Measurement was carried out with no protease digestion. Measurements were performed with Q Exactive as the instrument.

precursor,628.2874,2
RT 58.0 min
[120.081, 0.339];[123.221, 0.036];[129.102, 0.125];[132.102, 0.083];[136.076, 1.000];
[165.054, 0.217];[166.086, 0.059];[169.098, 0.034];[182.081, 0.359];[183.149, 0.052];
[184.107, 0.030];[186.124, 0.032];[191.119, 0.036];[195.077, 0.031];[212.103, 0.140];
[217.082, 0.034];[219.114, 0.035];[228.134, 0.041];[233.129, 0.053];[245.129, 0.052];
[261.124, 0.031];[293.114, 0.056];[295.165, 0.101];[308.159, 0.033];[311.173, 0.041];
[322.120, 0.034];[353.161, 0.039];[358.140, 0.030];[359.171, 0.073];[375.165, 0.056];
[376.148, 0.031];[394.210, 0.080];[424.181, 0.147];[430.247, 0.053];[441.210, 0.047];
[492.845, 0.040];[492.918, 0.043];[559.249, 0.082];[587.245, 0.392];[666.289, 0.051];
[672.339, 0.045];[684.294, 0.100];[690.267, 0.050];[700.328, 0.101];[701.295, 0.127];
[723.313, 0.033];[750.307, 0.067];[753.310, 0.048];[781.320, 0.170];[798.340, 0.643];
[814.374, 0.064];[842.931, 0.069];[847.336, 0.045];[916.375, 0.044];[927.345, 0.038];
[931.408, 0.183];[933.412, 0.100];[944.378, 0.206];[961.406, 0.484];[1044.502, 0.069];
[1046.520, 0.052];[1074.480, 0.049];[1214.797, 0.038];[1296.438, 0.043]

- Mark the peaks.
  * 182.081 = y1 +Y
* 295.165 = y2 +L
* 212.103 = b2 +NP
* 375.165 = b3 +Y
* 684.294 = b6 +PPD
* 798.340 = b7 +N
* 961.406 = b8 +Y
* 1074.480 = b9 +L
* 195.077 = b2-17
* 358.140 = b3-17
* 666.289 = b6-18
* 781.320 = b7-17
* 944.378 = b8-17
* 184.107 = a2
* 933.412 = a8
* 233.129 = int. PY-28
* 261.124 = int. PY
* 424.181 = int. PPDN
* 587.245 = int. PPDNY
* 700.328 = int. PPDNYL
* 136.076 = immonium Y

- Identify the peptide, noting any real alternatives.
  NPYPPDNYLY 99%

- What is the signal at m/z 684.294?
  The ion b6 accounts for m/z 684.294: the first 6 residues (NPYPPD), charge 1+.

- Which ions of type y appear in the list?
  y1 and y2.